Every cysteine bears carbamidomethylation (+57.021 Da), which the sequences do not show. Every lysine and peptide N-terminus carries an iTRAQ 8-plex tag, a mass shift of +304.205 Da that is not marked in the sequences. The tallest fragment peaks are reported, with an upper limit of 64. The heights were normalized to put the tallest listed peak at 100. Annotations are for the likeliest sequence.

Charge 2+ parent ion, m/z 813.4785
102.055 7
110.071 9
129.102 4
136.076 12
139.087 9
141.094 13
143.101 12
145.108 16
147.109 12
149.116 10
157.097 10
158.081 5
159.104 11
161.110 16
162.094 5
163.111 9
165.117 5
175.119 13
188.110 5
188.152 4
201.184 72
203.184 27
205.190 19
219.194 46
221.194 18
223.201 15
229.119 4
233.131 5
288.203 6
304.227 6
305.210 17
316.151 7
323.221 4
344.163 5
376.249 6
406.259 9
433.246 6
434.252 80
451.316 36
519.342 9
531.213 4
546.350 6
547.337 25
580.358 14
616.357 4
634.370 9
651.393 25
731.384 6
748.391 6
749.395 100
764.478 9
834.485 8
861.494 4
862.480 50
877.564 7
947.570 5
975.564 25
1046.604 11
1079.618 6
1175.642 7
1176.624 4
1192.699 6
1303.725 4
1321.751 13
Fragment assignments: immonium E (102.055), int. DL (229.119), whole tag (305.210), int. LSD (316.151), a1+ (406.259), b1+ (434.252), y1+ (451.316), a2+ (519.342), b2+ (547.337), y2+ (580.358), b3-H2O+ (616.357), b3+ (634.370), y3+ (651.393), b4-H2O+ (731.384), b4+ (749.395), y4+ (764.478), a5+ (834.485), b5+ (862.480), y5+ (877.564), a6+ (947.570), b6+ (975.564), b7+ (1046.604), y7+ (1079.618), b8+ (1175.642), y8+ (1192.699)
Matches:
1) ELSDLIAEK	near certain
Modified residues: only the fixed ones
Calculated monoisotopic mass: 1624.9497 Da
Bond coverage: 8 of 8
Protein match: oligopeptidase A (PTTT1_LOCUS2344, A0A8J9RZ95)
Residues: 325-333
Measured neutral mass: 1624.942 Da
Stretches of unproven order: none

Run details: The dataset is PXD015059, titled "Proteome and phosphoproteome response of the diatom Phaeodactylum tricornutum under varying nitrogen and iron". The sample was obtained from Phaeodactylum tricornutum. Sample details: material: cells. Proteins were subjected to digestion with trypsin. The measurements were made on LTQ Orbitrap Velos.